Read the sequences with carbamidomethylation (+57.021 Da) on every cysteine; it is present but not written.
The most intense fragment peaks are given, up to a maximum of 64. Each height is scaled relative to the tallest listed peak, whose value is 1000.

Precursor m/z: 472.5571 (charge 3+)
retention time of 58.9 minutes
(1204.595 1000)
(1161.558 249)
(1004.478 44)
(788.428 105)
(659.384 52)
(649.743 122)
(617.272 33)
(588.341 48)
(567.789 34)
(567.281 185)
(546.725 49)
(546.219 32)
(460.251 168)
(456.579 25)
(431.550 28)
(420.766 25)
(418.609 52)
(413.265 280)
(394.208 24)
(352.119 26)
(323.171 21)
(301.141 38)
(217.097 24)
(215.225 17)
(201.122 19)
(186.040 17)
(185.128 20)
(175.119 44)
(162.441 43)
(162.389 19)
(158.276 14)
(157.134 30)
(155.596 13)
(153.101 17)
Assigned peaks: 157.134 [a(2)], 175.119 [y(1)], 185.128 [b(2)], 460.251 [y(4)], 567.281 [y(10)-H3PO4++], 588.341 [y(5)], 659.384 [y(6)], 788.428 [y(7)], 1204.595 [y(11)-H3PO4]
Putative peptide: IAS[Phospho]FEEAKGLDR [99%]
Monoisotopic mass: 1414.6494 Da
Backbone bonds with an ion: 6 of 11
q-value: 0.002
From protein: Serine/threonine-protein phosphatase (LOC113057688, A0A6P6LB34)
Neutral mass: 1414.649 Da
Order taken from the database: I1-A2, S3-E5, G9-D11

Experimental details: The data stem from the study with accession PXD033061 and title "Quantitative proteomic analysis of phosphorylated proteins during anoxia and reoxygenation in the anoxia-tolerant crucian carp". The specimen is from Carassius carassius. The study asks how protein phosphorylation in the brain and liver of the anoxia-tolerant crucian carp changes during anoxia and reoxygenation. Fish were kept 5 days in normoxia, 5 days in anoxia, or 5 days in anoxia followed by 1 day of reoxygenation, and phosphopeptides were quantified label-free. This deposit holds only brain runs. Brain tissue lysed, acetone-precipitated, reduced, alkylated and trypsin-digested; phosphopeptides enriched on TiO2; nano-LC C18 50 cm, 180 min gradient; Q Exactive data-dependent top-10 HCD, label-free quantitation. Experimental condition: material: brain; extract: phosphopeptides (TiO2 enrichment). Proteins were digested with trypsin. The spectra were recorded on Q Exactive.